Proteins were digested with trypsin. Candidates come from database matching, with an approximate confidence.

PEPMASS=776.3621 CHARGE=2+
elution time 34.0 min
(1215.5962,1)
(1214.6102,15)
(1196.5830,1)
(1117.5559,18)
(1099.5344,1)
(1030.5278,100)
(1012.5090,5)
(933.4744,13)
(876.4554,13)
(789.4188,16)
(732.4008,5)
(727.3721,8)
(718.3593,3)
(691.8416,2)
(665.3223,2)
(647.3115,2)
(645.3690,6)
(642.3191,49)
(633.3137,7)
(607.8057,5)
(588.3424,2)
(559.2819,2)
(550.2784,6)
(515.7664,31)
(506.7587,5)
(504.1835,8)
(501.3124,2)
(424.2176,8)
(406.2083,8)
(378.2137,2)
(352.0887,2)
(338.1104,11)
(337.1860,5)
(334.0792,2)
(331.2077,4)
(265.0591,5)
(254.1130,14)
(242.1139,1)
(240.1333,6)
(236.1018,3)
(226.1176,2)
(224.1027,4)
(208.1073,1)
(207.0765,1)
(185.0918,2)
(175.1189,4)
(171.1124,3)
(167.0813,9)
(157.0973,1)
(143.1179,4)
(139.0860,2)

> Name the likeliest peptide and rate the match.
AVS[Phospho]PSPGSGSGSGLGVR (0.99)

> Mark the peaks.
- 143.1179: a2
- 157.0973: int. GV
- 167.0813: int. PS-18
- 171.1124: b2
- 175.1189: y1
- 185.0918: int. PS
- 224.1027: int. SPG-18
- 240.1333: b3-98
- 242.1139: int. SPG
- 265.0591: int. S[Phospho]P
- 331.2077: y3
- 334.0792: int. S[Phospho]PS-18
- 337.1860: b4-98
- 338.1104: b3
- 352.0887: int. S[Phospho]PS
- 424.2176: b5-98
- 501.3124: y5
- 504.1835: b5-18
- 506.7587: y12-18^2
- 515.7664: y12^2
- 550.2784: y13-18^2
- 559.2819: y13^2
- 588.3424: y6
- 607.8057: y14^2
- 642.3191: y15-98^2
- 645.3690: y7
- 665.3223: b8-98
- 727.3721: p-98^2
- 732.4008: y8
- 789.4188: y9
- 876.4554: y10
- 933.4744: y11
- 1012.5090: y12-18
- 1030.5278: y12
- 1117.5559: y13
- 1214.6102: y14

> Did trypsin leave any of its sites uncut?
None.

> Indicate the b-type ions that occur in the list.
b2 and b3.

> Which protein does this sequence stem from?
Uncharacterized protein (SMACR_06600, A0A8S8ZTU3), residues 1853 to 1869.